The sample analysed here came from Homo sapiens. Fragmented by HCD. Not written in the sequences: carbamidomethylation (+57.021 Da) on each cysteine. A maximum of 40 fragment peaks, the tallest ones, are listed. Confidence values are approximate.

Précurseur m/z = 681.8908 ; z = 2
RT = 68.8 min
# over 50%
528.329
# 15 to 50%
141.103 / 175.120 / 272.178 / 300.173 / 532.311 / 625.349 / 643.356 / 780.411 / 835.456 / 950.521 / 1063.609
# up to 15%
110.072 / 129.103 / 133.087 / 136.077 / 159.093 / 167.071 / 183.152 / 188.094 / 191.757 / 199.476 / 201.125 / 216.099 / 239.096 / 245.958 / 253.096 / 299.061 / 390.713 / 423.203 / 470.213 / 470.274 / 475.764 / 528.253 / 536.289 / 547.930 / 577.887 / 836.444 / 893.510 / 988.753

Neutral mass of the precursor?
1361.767 Da [(m/z − 1.00728) × 2].

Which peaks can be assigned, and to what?
175.120: y1 +R; 528.329: y4 +PQK; 643.356: y5 +D; 780.411: y6 +H; 390.713: y6^2+; 893.510: y7 +L; 950.521: y8 +G; 475.764: y8^2+; 1063.609: y9 +I; 532.311: y9^2+; 625.349: y10^2+ +W; 300.173: b2 +IW; 470.274: b4 +IG; 835.456: b7 +LHD; 272.178: a2; 253.096: int HD; 423.203: int GLHD; 110.072: imm. H; 159.093: imm. W

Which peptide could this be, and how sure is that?
1. IWIGLHDPQKR, 0.99